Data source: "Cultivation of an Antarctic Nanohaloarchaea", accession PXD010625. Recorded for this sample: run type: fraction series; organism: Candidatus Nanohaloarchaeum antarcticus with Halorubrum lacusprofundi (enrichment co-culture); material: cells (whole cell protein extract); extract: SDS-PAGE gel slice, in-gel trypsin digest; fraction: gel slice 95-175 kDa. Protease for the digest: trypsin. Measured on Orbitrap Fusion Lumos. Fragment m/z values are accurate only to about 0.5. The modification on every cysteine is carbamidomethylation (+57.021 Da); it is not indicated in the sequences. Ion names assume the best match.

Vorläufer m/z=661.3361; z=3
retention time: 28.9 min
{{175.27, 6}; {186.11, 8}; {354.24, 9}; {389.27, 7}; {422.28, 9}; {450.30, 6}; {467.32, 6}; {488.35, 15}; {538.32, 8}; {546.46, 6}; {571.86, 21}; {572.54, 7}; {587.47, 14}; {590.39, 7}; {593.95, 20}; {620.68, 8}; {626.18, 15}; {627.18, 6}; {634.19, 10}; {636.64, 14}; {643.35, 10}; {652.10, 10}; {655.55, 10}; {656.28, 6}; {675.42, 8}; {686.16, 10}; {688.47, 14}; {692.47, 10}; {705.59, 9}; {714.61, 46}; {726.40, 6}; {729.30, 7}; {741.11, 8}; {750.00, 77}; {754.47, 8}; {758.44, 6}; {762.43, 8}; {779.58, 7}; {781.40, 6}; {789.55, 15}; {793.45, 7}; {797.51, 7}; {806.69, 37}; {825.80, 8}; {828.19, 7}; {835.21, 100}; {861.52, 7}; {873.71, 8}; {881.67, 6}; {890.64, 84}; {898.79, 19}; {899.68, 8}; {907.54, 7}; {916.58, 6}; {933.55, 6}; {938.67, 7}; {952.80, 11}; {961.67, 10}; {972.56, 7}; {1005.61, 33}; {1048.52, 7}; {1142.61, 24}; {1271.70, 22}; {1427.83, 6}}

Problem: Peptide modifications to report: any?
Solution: No modifications to list.

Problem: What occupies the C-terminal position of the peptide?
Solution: R = arginine.

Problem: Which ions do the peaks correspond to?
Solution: 175.27 is y1, 389.27 is y3, 488.35 is y4, 587.47 is y5, 688.47 is y6, 789.55 is y7, 890.64 is y8, 1005.61 is y9, 1142.61 is y10, 571.86 is y10²⁺, 1271.70 is y11, 636.64 is y11²⁺, 686.16 is y12²⁺, 1427.83 is y13, 714.61 is y13²⁺, 750.00 is y14²⁺, 806.69 is y15²⁺, 835.21 is y16²⁺, 898.79 is y17²⁺, 186.11 is b2, 705.59 is y13-H2O²⁺, 741.11 is y14-H2O²⁺, 354.24 is b4-NH3, 467.32 is b5-NH3, 655.55 is precursor-H2O³⁺

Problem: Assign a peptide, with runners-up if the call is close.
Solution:
1. ANQGLAGVEHDTTTVVVDR	99%

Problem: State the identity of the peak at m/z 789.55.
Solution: What appears at m/z 789.55 is y7, namely the last 7 residues (TTVVVDR), charge 1+.

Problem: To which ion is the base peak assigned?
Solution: What appears at m/z 835.21 is y16²⁺, namely the last 16 residues (GLAGVEHDTTTVVVDR), charge 2+.

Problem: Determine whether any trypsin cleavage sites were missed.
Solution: No, none.

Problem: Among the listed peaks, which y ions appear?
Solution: y1, y3, y4, y5, y6, y7, y8, y9, y10, y11, y12, y13, y14, y15, y16 and y17.